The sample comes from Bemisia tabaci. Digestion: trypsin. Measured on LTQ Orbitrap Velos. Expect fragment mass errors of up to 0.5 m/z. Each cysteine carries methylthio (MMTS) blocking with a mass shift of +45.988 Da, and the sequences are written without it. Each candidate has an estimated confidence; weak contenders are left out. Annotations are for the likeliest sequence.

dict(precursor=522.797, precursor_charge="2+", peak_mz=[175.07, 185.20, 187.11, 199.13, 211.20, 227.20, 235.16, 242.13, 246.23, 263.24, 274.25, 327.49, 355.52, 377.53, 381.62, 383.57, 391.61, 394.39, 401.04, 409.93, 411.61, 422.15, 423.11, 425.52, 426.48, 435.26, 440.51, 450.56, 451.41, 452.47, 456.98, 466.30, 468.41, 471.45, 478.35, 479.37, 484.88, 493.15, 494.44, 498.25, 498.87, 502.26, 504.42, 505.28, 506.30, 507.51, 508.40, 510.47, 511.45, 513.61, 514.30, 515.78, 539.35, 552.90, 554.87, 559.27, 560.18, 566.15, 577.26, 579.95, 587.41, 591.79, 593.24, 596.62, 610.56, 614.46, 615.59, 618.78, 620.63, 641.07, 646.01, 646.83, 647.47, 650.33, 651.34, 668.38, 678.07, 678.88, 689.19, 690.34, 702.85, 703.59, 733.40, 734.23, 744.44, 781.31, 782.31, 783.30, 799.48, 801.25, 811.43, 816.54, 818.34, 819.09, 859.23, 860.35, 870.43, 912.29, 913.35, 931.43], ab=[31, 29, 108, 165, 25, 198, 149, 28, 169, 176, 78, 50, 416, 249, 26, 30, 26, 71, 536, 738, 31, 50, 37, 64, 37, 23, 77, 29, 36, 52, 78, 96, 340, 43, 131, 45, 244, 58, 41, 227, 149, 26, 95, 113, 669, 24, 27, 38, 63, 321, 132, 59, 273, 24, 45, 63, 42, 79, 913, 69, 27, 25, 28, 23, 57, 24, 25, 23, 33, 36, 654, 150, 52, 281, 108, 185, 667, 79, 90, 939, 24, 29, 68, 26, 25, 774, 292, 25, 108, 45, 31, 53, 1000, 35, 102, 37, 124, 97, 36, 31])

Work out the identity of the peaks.
175.07 → y1 +R
246.23 → y2 +A
506.30 → y4 +EM
577.26 → y5 +A
690.34 → y6 +L
818.34 → y7 +Q
409.93 → y7²⁺
931.43 → y8 +L
466.30 → y8²⁺
227.20 → b2 +LL
468.41 → b4 +QL
539.35 → b5 +A
668.38 → b6 +E
799.48 → b7 +M
870.43 → b8 +A
559.27 → y5-H2O
451.41 → b4-NH3
650.33 → b6-H2O
199.13 → a2
513.61 → precursor-H2O²⁺
651.34 → b6-H2O 13C

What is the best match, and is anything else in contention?
LLQLAEMAR
ID confidence: 99%

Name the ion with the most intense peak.
At m/z 818.34 the ion is y7, which denotes the last 7 residues (QLAEMAR), charge 1+.

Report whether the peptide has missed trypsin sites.
No missed sites.